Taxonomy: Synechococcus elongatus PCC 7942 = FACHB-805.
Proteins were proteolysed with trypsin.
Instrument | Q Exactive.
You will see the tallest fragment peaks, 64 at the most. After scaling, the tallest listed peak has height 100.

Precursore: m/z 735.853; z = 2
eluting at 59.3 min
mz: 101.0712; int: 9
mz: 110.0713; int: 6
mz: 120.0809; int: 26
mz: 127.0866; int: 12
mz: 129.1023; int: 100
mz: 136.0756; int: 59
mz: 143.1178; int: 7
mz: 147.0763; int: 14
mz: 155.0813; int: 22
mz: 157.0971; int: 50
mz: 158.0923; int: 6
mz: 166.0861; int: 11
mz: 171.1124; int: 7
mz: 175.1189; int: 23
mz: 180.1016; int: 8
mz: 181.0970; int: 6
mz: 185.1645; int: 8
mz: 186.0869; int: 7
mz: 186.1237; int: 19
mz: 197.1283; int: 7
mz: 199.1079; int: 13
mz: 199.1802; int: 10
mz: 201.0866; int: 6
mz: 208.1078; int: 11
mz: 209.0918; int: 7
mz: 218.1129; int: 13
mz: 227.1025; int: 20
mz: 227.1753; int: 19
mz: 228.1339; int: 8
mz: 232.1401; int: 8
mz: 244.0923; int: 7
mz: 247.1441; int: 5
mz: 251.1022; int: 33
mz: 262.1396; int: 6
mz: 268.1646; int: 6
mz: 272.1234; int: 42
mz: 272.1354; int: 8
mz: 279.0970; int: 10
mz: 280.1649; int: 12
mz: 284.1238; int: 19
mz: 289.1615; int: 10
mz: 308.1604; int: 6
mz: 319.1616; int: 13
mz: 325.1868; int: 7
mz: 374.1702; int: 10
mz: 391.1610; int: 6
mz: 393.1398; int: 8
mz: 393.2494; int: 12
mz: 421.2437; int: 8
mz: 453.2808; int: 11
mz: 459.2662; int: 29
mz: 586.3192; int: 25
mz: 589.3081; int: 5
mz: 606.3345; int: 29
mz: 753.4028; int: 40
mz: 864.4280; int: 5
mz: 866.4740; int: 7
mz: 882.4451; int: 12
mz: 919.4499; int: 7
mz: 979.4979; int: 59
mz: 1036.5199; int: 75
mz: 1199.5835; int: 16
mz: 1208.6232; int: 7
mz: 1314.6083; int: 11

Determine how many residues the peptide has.
The peptide is 13 residues long.

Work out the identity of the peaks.
175.1189 y1 | 289.1615 y2 | 459.2662 y4 | 606.3345 y5 | 753.4028 y6 | 882.4451 y7 | 979.4979 y8 | 1036.5199 y9 | 1199.5835 y10 | 1314.6083 y11 | 157.0971 b2 | 272.1234 b3 | 158.0923 y1-NH3 | 272.1354 y2-NH3 | 589.3081 y5-NH3 | 864.4280 y7-H2O | 129.1023 a2 | 127.0866 internal-GP-CO | 143.1178 internal-GI-CO | 155.0813 internal-GP | 171.1124 internal-GI | 199.1079 internal-PE-CO | 209.0918 internal-PE-H2O | 227.1025 internal-PE | 228.1339 internal-IN | 251.1022 internal-DY-CO | 279.0970 internal-DY | 284.1238 internal-GPE | 374.1702 internal-PEF | 120.0809 immonium F | 136.0756 immonium Y

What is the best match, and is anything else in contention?
GVDYGPEFFGINR
Confidence: 99%

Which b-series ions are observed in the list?
b2 and b3.